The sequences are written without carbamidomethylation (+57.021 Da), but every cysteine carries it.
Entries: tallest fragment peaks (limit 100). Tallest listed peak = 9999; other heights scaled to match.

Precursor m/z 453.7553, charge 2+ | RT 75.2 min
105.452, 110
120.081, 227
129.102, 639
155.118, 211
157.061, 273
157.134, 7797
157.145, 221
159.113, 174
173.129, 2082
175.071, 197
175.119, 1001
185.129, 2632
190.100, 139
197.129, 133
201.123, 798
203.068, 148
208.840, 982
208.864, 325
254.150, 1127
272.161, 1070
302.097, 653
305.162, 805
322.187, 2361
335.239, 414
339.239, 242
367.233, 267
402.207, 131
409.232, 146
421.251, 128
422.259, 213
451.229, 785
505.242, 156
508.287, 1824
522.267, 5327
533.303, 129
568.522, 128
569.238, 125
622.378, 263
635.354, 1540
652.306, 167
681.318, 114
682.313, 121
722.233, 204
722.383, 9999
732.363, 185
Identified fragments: 175.119 -> y1, 322.187 -> y2, 451.229 -> y3, 522.267 -> y4, 635.354 -> y5, 722.383 -> y6, 185.129 -> b2, 272.161 -> b3, 305.162 -> y2-NH3, 505.242 -> y4-NH3, 409.232 -> y7-H2O++, 254.150 -> b3-H2O, 367.233 -> b4-H2O, 157.134 -> a2, 173.129 -> int. LS-CO, 201.123 -> int. LS, 120.081 -> imm(F)
Potential peptides:
#1 ALSIAEFR [0.99]
Molecular formula: C41H67N11O12; Precursor error: -1.1 ppm; Matched intensity: 82%; Bonds covered: 6 of 7; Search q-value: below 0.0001; Protein match: Isoleucine--tRNA ligase (ileS, A0A3Q8CCH4); Organism: Liquorilactobacillus hordei

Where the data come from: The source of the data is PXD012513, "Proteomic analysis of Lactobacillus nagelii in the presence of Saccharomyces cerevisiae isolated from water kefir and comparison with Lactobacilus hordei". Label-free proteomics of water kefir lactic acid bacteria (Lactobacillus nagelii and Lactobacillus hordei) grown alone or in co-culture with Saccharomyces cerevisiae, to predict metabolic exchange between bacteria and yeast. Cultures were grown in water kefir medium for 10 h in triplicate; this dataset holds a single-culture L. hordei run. Experimental condition: organism: Liquorilactobacillus hordei; strain: TMW 1.1822; material: whole culture cells; treatment: none (single culture); time: 10 hour; medium: water kefir medium. enzyme=trypsin. MS2 spectra: HCD, acquired on Q Exactive HF.